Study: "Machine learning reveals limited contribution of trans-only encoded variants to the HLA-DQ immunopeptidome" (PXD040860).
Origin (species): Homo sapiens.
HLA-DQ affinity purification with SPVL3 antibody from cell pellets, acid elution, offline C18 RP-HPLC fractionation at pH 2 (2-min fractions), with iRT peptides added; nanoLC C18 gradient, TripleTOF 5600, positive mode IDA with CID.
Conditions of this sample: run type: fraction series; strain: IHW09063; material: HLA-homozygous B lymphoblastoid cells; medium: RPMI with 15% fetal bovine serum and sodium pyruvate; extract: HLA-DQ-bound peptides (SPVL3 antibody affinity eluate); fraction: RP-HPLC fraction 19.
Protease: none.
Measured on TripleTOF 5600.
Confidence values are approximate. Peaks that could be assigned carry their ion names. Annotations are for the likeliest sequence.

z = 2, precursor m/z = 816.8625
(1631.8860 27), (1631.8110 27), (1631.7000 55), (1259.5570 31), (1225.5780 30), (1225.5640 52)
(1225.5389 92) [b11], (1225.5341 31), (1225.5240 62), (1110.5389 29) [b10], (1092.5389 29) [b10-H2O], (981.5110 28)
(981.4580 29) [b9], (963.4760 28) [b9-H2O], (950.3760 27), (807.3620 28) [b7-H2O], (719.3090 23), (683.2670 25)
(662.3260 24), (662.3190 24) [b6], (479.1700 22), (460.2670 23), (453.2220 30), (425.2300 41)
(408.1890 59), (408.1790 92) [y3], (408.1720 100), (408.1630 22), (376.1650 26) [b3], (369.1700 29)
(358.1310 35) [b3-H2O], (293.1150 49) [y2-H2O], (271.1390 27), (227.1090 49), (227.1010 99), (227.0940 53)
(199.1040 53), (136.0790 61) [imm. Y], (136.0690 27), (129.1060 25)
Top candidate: DPYKASYGVEDPEY, probability 0.90
Molecular formula: C74H101N15O27
Intensity explained: 32%
Backbone bonds with an ion: 5 of 13
Protein's organism: Homo sapiens
Precursor neutral mass: 1631.710 Da